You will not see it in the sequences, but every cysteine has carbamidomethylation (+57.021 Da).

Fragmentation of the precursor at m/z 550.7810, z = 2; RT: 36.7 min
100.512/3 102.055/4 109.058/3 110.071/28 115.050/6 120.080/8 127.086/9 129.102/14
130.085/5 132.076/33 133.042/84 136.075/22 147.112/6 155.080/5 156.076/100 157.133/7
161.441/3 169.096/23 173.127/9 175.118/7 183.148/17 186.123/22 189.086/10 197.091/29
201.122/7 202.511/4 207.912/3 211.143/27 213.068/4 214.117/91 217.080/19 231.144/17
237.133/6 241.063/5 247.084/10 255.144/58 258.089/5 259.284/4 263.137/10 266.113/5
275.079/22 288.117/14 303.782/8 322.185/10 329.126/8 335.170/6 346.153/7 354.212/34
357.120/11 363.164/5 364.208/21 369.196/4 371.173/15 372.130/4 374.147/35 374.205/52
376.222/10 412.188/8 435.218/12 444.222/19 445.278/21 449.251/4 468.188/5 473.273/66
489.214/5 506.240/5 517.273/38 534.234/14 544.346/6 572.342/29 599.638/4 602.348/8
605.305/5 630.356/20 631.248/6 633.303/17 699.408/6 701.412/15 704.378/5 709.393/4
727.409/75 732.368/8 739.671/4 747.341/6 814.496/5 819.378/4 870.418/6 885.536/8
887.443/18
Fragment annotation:
mz,ion
156.076,y_1
214.117,b_2
133.042,immonium C(cam)
727.409,y_6
473.273,internal PLYV
255.144,y_2
374.205,internal PLY
517.273,y_4
374.147,b_3
354.212,y_3
572.342,internal PLYVV
197.091,b_2-NH3
110.071,immonium H
211.143,internal PL
275.079,internal NC
136.075,immonium Y
186.123,a_2
364.208,y_6^2+
630.356,y_5
444.222,y_7^2+
887.443,y_7
183.148,internal PL-CO
371.173,internal CPL
534.234,internal CPLY
357.120,b_3-NH3
263.137,internal YV
247.084,internal NC-CO
376.222,internal LYV
346.153,a_3
237.133,y_2-H2O
747.341,b_6
258.089,internal CP
372.130,internal NCP
Peptide candidates:
1. VNCPLYVVH: 0.99
Modifications: only the fixed ones | Precursor error: -0.9 ppm | Share of listed intensity explained: 69% | Cleavages seen: 7 of 8 | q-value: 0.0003 | Measured neutral mass: 1099.547 Da | Peptide ends: one end was not made by the enzyme | Residues the ladder does not order: V1-N2

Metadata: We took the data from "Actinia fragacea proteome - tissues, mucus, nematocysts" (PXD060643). The sample analysed here came from Actinia fragacea. Sample details: extract: SDT buffer protein extract, trypsin digest. Digestion: trypsin. Instrument: Q Exactive HF; fragmentation: HCD.